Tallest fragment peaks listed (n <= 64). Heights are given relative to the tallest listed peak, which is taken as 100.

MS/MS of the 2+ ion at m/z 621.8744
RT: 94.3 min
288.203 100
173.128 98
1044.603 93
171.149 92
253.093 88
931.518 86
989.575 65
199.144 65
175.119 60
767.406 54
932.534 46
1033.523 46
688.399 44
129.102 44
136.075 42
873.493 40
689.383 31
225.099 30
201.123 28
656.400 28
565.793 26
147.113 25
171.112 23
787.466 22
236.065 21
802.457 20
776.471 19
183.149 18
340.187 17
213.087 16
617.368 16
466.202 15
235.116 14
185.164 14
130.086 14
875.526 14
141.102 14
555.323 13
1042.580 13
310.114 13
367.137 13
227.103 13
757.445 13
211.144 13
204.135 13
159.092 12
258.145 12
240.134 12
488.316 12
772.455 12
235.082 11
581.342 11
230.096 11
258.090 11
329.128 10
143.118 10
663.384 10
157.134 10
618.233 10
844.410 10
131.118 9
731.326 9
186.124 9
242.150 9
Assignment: VVLGSVAETLVR, almost certain, 99%
Mods: none
Share of listed intensity explained: 28%
Species: Cupriavidus metallidurans
Observed mass: 1241.734 Da
Order not fixed by the main ion series: G4-S5, A7-E8, T9-V11
Labelled peaks: 1044.60 [y10+]; 171.15 [a2+]; 931.52 [y9+]; 199.14 [b2+]; 175.12 [y1+]; 688.40 [y6+]; 787.47 [y7+]; 258.15 [int. LGS]; 240.13 [int. LGS-H2O]; 488.32 [y4+]

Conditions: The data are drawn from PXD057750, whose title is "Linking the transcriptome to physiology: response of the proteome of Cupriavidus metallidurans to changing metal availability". Organism: Cupriavidus metallidurans CH34. Recorded for this sample: medium: Tris-buffered mineral salt medium with sodium gluconate. Enzymatic digestion was performed using trypsin. The instrument was Orbitrap Exploris 480, and the fragmentation method was HCD.